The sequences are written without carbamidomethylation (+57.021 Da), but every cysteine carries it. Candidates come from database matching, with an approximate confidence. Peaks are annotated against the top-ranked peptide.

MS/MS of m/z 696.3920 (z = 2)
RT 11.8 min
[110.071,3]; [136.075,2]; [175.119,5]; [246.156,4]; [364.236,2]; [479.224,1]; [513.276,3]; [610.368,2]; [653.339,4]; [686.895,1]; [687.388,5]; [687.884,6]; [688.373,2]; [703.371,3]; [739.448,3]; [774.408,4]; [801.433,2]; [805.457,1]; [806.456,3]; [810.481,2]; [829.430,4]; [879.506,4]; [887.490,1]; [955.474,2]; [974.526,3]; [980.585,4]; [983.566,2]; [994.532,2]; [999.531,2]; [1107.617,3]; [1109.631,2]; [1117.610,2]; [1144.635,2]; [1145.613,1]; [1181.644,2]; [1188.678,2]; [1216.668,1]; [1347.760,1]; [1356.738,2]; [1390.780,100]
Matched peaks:
mz,ion
175.12,y1 +R
246.16,y2 +A
653.34,y5 +PFY
879.51,y7 +LL
994.53,y8 +D
1107.62,y9 +L
513.28,b4
739.45,b6 +LL
983.57,b8 +PF
687.39,parent-H2O++
687.88,parent-NH3++
479.22,internal PFYA
136.08,Y immonium
Ranking: {"QRLDLLPFYAR": 0.99}
Bond coverage: 7 of 10
Order not fixed by the main ion series: Q1-R2, P7-F8
Apparently also in the isolation window: LGIEGLSLHNVLK/2 at m/z 696.92, with y5 610.37, y7 810.48, y9 980.59, y10 1109.63

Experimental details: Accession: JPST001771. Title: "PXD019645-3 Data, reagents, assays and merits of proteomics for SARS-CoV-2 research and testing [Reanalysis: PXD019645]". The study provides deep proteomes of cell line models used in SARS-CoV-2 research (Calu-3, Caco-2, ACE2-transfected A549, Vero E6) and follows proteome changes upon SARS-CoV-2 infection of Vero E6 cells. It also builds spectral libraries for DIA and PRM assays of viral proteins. Sample conditions: material: cells. The peptides come from proteins digested with trypsin. Acquired on Orbitrap Fusion Lumos.